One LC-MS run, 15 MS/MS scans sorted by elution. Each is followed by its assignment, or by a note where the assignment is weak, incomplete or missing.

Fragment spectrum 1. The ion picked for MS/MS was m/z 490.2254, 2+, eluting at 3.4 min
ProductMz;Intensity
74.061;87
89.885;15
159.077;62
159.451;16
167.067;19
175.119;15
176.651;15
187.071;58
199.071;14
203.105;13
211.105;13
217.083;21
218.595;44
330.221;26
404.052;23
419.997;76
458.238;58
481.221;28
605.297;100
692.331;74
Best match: no peptide assigned

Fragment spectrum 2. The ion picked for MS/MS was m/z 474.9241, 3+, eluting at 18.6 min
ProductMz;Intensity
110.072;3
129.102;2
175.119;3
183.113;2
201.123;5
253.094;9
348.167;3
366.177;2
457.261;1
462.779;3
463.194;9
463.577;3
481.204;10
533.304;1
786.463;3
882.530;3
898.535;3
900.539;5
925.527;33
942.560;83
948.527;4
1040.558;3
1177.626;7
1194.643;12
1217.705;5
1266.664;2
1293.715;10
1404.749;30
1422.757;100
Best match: EVHDPRRASVTR (secure, 99%)
Chemical formula: C58H99N23O19
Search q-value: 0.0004
Assignments: 1422.757 is parent, 942.560 is y8, 925.527 is y8-17, 1194.643 is y10, 481.204 is b4, 1293.715 is y11, 253.094 is HD internal, 463.194 is b4-18, 1177.626 is y10-17, 201.123 is a2, 175.119 is y1, 110.072 is imm(H), 348.167 is b3-18, 1040.558 is y9-17, 462.779 is y8-18^2, 366.177 is b3, 533.304 is y5

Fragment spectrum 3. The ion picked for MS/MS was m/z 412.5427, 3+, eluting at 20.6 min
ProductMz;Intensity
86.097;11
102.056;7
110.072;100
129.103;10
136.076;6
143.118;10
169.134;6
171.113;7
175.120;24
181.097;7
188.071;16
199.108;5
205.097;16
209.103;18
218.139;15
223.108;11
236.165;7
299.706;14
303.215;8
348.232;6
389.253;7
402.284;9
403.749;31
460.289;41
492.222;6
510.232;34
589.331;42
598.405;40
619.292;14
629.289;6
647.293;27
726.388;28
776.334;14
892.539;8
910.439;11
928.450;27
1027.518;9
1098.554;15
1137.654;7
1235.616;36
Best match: unknown

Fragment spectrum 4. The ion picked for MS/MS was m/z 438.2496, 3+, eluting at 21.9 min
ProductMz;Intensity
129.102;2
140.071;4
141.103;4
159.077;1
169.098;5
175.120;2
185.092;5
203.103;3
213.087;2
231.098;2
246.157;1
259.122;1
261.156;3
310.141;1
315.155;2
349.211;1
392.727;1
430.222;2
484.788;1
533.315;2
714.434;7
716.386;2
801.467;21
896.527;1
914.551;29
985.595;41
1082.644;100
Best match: ETPAISPSKRAR (probable, 95%)
Chemical formula: C55H97N19O18
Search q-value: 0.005
Assignments: 1082.644 is y10, 985.595 is y9, 914.551 is y8, 801.467 is y7, 714.434 is y6, 169.098 is PA internal, 185.092 is SP internal, 141.103 is PA-28 internal, 203.103 is a2, 533.315 is y10-17^2, 213.087 is b2-18, 175.120 is y1, 231.098 is b2, 310.141 is b3-18, 349.211 is y6-17^2, 392.727 is y7-17^2, 246.157 is y2, 484.788 is y9-17^2, 896.527 is y8-18

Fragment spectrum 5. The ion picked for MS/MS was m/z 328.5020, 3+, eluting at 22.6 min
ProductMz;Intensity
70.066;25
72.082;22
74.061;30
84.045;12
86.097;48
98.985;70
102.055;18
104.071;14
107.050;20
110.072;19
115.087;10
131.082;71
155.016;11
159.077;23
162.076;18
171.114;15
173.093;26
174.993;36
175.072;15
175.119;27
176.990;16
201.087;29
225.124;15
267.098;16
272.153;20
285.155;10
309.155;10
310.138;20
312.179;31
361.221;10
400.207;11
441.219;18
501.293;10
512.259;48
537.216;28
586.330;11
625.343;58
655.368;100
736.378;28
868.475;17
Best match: SAAELAEHR (secure, 99%)
Chemical formula: C40H66N14O15
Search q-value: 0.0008
Assignments: 131.082 is a2, 625.343 is y5, 86.097 is imm(L/I), 512.259 is y4, 312.179 is y2, 736.378 is y6-18, 175.119 is y1, 159.077 is b2, 110.072 is imm(H), 102.055 is imm(E), 441.219 is y3, 84.045 is imm(E-18)

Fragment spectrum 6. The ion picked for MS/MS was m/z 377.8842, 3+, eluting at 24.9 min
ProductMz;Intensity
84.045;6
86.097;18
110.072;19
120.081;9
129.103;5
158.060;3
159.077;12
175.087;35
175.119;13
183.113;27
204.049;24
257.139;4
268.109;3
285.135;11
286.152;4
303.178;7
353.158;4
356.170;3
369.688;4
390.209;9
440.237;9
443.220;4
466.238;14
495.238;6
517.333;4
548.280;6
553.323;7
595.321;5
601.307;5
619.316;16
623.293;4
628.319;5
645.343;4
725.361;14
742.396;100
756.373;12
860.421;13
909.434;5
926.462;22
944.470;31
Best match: HSQLIIHQR (favoured, 80%); alternatively HSQLILHQR (outside chance, 20%)
Assignments, taking the likeliest candidate: 110.072 is imm(H), 86.097 is imm(L/I), 466.238 is b4, 175.119 is y1, 440.237 is y3, 303.178 is y2, 553.323 is y4, 84.045 is imm(Q-17), 353.158 is b3, 286.152 is y2-17

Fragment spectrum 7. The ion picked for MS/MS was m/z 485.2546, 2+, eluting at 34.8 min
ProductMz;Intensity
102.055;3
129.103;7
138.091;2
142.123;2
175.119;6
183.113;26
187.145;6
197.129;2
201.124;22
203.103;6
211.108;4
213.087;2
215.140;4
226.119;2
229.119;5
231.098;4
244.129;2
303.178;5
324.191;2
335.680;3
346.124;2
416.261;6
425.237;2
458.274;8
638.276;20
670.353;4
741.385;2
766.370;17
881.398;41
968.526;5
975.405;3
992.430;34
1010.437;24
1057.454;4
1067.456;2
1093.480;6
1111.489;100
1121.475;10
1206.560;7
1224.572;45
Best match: no reliable match

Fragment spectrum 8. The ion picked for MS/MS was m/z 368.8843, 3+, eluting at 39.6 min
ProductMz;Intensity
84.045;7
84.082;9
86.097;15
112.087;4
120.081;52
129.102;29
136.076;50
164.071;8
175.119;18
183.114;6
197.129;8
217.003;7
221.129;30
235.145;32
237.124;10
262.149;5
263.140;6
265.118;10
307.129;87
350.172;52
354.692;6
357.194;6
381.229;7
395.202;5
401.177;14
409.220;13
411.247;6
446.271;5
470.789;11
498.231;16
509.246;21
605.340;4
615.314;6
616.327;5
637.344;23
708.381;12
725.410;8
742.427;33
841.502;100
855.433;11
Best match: no confident match

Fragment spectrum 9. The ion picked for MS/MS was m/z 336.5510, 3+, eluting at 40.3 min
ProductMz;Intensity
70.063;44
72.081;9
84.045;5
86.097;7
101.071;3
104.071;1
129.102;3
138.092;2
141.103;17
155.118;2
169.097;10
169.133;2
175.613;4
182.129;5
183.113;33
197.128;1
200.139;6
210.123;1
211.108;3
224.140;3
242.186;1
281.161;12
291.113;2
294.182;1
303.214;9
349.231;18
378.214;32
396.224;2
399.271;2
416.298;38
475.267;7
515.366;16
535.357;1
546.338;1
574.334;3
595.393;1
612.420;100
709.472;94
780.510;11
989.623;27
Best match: QVAPPVLKR (secure, 99%)
Chemical formula: C46H82N14O11
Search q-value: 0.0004
Assignments: 612.420 is y5, 709.472 is y6, 70.063 is imm(P), 416.298 is y3, 378.214 is b4-18, 141.103 is AP-28 internal, 515.366 is y4, 281.161 is b3-18, 780.510 is y7, 169.097 is AP internal, 72.081 is imm(V), 303.214 is y2, 86.097 is imm(L/I), 475.267 is b5-18, 200.139 is a2, 84.045 is imm(Q-17), 101.071 is a1, 574.334 is b6-18, 211.108 is b2-17, 169.133 is PV-28 internal, 399.271 is y3-17, 396.224 is b4, 210.123 is b2-18, 242.186 is LK internal, 294.182 is PPV internal, 595.393 is y5-17, 197.128 is PV internal, 535.357 is PPVLK internal

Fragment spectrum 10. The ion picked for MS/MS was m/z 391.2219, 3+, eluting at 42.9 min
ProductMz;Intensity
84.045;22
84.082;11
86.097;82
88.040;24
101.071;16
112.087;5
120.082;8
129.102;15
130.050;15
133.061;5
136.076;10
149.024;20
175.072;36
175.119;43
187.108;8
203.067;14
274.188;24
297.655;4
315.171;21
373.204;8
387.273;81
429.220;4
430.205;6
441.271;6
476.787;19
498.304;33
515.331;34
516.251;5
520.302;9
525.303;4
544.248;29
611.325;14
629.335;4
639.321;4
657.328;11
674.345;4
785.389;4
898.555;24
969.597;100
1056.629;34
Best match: DSARNLQLVR (secure, 99%)
Chemical formula: C48H86N18O16
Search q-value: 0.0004
Assignments: 969.597 is y8, 86.097 is imm(L/I), 387.273 is y3, 175.119 is y1, 175.072 is a2, 1056.629 is y9, 515.331 is y4, 498.304 is y4-17, 544.248 is b5, 274.188 is y2, 898.555 is y7, 88.040 is a1, 84.045 is imm(Q-17), 476.787 is y8-17^2, 101.071 is imm(Q), 203.067 is b2, 657.328 is b6, 520.302 is y9-17^2, 430.205 is b4, 441.271 is y7-17^2, 112.087 is imm(R-17), 516.251 is a5, 785.389 is b7, 629.335 is a6, 639.321 is b6-18, 429.220 is SARN internal

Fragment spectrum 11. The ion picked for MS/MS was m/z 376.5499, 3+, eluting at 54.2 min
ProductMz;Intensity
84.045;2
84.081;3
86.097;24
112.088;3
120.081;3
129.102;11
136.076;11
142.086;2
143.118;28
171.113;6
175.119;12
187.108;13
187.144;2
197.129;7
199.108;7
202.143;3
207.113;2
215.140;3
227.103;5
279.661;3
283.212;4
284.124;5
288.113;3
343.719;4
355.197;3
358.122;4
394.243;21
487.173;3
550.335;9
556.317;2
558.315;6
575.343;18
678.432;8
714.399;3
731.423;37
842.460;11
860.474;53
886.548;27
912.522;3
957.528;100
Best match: GLPEGVPFRR (probable, 90%)
Chemical formula: C51H82N16O13
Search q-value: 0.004
Assignments: 957.528 is y8, 860.474 is y7, 143.118 is a2, 86.097 is imm(L/I), 575.343 is y4, 175.119 is y1, 842.460 is y7-18, 199.108 is PE-28 internal, 197.129 is VP internal, 171.113 is b2, 558.315 is y4-17, 284.124 is PEG internal, 227.103 is PE internal, 120.081 is imm(F), 279.661 is y4-17^2, 112.088 is imm(R-17), 714.399 is y6-17, 84.045 is imm(E-18)

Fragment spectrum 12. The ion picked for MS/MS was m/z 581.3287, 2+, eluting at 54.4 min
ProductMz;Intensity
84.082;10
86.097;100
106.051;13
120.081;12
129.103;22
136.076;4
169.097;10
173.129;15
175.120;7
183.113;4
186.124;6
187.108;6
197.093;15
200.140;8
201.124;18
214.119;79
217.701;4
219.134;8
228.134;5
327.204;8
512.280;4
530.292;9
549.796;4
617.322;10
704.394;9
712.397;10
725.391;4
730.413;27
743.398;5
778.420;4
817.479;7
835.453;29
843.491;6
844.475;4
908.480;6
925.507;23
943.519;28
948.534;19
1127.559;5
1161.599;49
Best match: VNLGGSKSISIS (probable, 90%)
Chemical formula: C49H88N14O18
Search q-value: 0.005
Assignments: 86.097 is imm(L/I), 214.119 is b2, 835.453 is y9, 943.519 is b10, 925.507 is b10-18, 948.534 is y10, 201.124 is y2-18, 197.093 is b2-17, 106.051 is y1, 84.082 is imm(K-17), 200.140 is NL-28 internal, 327.204 is b3, 219.134 is y2, 186.124 is a2, 743.398 is b8, 228.134 is NL internal, 778.420 is y8, 725.391 is b8-18

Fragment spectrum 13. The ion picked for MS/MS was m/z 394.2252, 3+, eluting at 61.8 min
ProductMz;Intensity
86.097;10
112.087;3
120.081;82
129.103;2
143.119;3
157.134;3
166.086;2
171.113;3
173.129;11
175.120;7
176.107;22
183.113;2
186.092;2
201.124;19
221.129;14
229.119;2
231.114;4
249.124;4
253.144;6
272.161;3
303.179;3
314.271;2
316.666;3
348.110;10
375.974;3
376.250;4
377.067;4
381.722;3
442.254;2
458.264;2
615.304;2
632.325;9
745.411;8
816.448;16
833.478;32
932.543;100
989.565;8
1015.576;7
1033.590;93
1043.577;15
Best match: no reliable match

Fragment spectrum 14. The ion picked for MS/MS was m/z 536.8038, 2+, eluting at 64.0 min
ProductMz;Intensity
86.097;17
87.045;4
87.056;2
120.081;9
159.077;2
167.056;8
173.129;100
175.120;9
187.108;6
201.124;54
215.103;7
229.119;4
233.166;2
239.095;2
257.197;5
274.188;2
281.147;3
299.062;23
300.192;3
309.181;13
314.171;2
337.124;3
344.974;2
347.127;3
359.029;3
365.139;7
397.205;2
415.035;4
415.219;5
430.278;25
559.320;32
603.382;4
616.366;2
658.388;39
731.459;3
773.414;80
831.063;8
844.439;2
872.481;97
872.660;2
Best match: SIVDVEGVVR (secure, 99%)
Chemical formula: C46H81N13O16
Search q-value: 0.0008
Assignments: 173.129 is a2, 872.481 is y8, 773.414 is y7, 201.124 is b2, 658.388 is y6, 559.320 is y5, 430.278 is y4, 86.097 is imm(L/I), 175.120 is y1, 215.103 is VD internal, 187.108 is VD-28 internal, 415.219 is b4, 229.119 is VE internal, 300.192 is b3, 274.188 is y2, 314.171 is VDV internal, 397.205 is b4-18

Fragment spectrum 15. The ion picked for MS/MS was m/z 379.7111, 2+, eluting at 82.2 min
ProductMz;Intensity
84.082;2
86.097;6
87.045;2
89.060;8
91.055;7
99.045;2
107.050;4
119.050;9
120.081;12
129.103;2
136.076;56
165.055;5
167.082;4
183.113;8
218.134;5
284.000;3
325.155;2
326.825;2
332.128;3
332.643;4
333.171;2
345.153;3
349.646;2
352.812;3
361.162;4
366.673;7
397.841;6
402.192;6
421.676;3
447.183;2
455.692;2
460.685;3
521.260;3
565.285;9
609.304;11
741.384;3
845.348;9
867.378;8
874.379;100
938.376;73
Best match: no peptide assigned

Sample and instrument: Organism of origin: Homo sapiens. Recorded for this sample: extract: MHC class I immunoprecipitated peptides. The samples were not digested with a protease. Data were collected on orbitrap.